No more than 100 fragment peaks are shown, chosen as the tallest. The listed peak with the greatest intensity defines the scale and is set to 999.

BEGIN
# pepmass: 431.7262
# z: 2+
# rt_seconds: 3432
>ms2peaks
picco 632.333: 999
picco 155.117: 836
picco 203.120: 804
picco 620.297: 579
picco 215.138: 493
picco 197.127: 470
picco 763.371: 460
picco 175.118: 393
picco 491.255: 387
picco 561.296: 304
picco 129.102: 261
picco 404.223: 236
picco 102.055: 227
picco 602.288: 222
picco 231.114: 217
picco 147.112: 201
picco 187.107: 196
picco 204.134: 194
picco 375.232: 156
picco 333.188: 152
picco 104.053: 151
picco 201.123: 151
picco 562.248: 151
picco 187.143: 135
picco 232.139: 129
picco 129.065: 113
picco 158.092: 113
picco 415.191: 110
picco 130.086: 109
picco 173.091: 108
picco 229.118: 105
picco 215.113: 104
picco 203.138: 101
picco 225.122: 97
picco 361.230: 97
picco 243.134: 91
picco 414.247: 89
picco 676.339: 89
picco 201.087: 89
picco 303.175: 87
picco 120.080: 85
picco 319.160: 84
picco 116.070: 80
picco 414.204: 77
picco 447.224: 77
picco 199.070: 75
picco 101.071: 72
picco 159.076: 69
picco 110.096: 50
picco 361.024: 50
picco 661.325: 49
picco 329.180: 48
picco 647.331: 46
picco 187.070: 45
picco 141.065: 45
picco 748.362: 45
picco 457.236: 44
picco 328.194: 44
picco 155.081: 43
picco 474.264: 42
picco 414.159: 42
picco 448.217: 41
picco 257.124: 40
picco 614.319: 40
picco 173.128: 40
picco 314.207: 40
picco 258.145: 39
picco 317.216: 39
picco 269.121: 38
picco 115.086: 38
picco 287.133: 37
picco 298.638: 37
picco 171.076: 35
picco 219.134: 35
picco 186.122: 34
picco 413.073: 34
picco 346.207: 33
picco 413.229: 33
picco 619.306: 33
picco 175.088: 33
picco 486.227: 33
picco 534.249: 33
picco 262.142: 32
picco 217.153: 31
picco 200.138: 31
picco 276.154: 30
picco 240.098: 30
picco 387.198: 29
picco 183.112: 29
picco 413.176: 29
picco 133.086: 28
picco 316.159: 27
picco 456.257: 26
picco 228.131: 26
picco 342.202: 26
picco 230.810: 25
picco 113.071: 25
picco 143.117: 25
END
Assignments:
mz,ion
147.11,y1+ +K
346.21,y3+ +QA
474.26,y4+ +Q
561.30,y5+ +S
632.33,y6+ +A
763.37,y7+ +M
231.11,b2+ +VM
129.10,y1-H2O+
130.09,y1-NH3+
200.14,y2-H2O+
201.12,y2-NH3+
328.19,y3-H2O+
329.18,y3-NH3+
456.26,y4-H2O+
457.24,y4-NH3+
614.32,y6-H2O+
203.12,a2+
269.12,ASQ-H2O internal
287.13,ASQ internal
415.19,ASQQ internal
101.07,immonium Q
104.05,immonium M
Best hit: VMASQQAK (high)
Formula: C35H63N11O12S; Monoisotopic mass: 861.4378 Da; Mass error: +0.0 ppm; Cleavages seen: 6 of 7; Protein: N-acetyltransferase domain-containing protein (VC_A0318, Q9K2P7); Protein's organism: Vibrio cholerae; Observed mass: 861.438 Da; Stretches of unproven order: Q6-A7

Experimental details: The sample is from Vibrio cholerae O1 biovar El Tor str. N16961. Sample conditions: material: cell lysate immunoprecipitate; genotype: wild type with SPA-tagged vcdP over-expression plasmid; treatment: anti-FLAG pull-down; medium: LB; time: mid-log phase. Peptides were generated by digestion with trypsin. Run on Q Exactive Plus, fragmented with HCD.